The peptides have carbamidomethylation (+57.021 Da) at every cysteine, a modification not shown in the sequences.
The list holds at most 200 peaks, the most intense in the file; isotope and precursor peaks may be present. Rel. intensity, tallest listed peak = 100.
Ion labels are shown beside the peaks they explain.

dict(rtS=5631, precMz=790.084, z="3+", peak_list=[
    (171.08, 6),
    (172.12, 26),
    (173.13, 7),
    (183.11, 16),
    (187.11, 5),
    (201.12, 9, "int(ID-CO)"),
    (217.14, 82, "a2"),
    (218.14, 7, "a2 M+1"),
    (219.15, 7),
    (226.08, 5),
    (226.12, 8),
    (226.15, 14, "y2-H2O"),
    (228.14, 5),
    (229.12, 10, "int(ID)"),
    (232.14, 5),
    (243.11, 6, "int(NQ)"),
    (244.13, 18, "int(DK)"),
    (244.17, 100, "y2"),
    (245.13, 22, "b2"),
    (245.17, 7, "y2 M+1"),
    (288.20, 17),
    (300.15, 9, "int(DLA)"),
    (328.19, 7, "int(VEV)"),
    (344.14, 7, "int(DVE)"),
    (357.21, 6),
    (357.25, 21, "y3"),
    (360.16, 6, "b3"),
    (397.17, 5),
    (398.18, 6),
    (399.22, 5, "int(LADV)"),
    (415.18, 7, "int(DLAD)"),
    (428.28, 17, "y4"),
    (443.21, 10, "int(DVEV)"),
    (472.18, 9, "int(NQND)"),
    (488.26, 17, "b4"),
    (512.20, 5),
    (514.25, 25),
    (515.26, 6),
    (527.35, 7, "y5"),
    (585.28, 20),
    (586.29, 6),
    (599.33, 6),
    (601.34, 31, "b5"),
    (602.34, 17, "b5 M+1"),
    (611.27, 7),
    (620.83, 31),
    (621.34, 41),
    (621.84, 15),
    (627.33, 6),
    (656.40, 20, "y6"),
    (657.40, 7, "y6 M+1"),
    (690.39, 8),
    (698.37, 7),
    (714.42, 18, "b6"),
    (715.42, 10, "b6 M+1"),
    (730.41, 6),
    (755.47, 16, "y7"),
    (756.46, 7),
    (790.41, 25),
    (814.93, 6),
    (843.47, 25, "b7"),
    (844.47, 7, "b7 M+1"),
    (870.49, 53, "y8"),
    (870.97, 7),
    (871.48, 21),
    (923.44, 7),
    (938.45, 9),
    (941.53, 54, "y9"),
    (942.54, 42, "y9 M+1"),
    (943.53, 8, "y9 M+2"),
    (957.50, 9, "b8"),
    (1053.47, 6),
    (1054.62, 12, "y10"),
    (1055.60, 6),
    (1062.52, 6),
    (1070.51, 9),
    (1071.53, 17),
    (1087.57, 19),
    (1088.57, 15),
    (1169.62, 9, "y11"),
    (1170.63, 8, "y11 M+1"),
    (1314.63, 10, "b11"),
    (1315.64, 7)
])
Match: MIDKILENQNDLADVEVALPK, probability 99%
Calculated mass: 2367.2356 Da; Backbone bonds with an ion: 17 of 20; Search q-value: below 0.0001; Residues whose order the peaks leave open: M1-I2, Q9-N10, P20-K21

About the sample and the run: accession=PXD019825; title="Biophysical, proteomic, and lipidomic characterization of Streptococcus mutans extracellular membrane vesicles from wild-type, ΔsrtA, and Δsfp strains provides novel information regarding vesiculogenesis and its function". The sample comes from Streptococcus mutans serotype C. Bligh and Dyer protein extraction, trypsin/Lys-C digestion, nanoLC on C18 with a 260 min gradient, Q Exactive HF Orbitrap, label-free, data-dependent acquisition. The sample: material: cytoplasmic membrane; medium: Terleckyj defined medium; genotype: srtA deletion. The peptides come from proteins digested with trypsin. The experiment used Q Exactive HF as its mass spectrometer.